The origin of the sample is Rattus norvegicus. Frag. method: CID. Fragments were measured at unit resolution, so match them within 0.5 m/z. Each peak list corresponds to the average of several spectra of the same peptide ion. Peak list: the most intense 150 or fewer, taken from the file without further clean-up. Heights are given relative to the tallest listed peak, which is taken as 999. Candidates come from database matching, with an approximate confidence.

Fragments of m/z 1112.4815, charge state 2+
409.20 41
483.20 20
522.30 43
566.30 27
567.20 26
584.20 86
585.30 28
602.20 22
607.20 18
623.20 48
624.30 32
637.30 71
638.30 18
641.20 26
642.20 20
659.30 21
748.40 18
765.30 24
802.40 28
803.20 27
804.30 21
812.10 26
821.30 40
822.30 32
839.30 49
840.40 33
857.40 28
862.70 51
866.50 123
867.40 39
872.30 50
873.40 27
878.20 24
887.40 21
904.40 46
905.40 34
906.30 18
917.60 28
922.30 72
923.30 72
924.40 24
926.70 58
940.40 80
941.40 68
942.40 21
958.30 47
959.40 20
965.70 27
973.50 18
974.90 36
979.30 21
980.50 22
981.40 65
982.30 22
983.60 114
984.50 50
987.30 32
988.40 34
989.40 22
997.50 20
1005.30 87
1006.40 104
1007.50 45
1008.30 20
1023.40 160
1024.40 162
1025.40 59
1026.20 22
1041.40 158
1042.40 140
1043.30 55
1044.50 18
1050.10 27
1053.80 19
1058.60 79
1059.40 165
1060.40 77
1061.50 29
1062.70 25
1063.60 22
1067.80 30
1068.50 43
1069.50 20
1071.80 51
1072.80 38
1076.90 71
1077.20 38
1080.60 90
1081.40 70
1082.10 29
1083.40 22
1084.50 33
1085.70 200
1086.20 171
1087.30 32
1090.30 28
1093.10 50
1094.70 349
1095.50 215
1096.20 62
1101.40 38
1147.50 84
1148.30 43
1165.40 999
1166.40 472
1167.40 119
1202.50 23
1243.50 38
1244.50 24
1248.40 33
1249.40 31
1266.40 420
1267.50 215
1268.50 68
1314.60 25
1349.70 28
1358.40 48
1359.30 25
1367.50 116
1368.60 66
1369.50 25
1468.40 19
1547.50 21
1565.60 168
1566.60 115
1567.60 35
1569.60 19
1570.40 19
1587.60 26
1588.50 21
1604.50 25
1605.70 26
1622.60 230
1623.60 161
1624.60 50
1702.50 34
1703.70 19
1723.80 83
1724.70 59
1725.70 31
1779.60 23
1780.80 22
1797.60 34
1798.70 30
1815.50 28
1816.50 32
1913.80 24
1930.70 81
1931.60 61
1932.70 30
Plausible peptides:
1) EENQTGPTTTPSDTQDLDM(ox)K	99%
Theoretical neutral mass: 2222.9485 Da
Bond coverage: 15 of 19
Protein: Paralemmin-1 (Palm, Q920Q0)
Position in protein: 354-373
Taxon: Rattus norvegicus
Fragment matches: y3 409.20; y4 522.30; y5 637.30; y6 765.30; y7 866.50; y8 981.40; y9 1068.50; y10 1165.40; y11 1266.40; y12 1367.50; y14 1565.60; y15 1622.60; y16 1723.80; y18 2+ 983.60; b5 602.20; b6 659.30; b8 857.40; b9 958.30; b10 1059.40; b12 1243.50; b13 1358.40; b15 1587.60; b18 1930.70; y10-H2O 1147.50; b5-H2O 584.20; b6-H2O 641.20; b8-H2O 839.30; b9-H2O 940.40; b10-H2O 1041.40; b15-H2O 1569.60; b17-H2O 1797.60; b18-NH3 1913.80; b5-H2O isotope 585.30; y5 isotope 638.30; b8-H2O isotope 840.40; y7 isotope 867.40; b9 isotope 959.40; y8 isotope 982.30; b10 isotope 1060.40; y9 isotope 1069.50; y10 isotope 1166.40; b12 isotope 1244.50; y11 isotope 1267.50; b13 isotope 1359.30; y12 isotope 1368.60; y14 isotope 1566.60; b15-H2O isotope 1570.40; b15 isotope 1588.50; y15 isotope 1623.60; y16 isotope 1724.70; b18 isotope 1931.60